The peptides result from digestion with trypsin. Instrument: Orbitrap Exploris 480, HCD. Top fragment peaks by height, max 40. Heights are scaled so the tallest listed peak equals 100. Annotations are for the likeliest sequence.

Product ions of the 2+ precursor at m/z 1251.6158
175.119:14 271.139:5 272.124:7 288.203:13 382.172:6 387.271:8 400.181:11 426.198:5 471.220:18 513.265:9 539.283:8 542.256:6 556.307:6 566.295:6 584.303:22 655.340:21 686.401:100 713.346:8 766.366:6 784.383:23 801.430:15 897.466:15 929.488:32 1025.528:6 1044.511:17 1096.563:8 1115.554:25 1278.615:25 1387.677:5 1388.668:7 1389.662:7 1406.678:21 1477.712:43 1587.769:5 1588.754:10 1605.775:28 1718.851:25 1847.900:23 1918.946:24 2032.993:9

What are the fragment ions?
| m/z | ion |
|---|---|
| 175.119 | y(1) |
| 288.203 | y(2) |
| 387.271 | y(3) |
| 686.401 | y(6) |
| 801.430 | y(7) |
| 929.488 | y(9) |
| 1044.511 | y(10) |
| 1115.554 | y(11) |
| 1278.615 | y(12) |
| 1406.678 | y(13) |
| 1477.712 | y(14) |
| 1605.775 | y(15) |
| 1718.851 | y(16) |
| 1847.900 | y(17) |
| 1918.946 | y(18) |
| 271.139 | b(4) |
| 400.181 | b(5) |
| 471.220 | b(6) |
| 584.303 | b(7) |
| 655.340 | b(8) |
| 784.383 | b(9) |
| 897.466 | b(10) |
| 1025.528 | b(11) |
| 1096.563 | b(12) |
| 1387.677 | b(14) |
| 1388.668 | y(13)-H2O |
| 1587.769 | y(15)-H2O |
| 1588.754 | y(15)-NH3 |
| 382.172 | b(5)-H2O |
| 566.295 | b(7)-H2O |
| 766.366 | b(9)-H2O |
| 556.307 | a(7) |
| 272.124 | int. AAE |
| 1389.662 | y(13)-H2O M+1 |

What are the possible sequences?
1. GAAAEALAELQAQYADGADPMAVLR, 0.99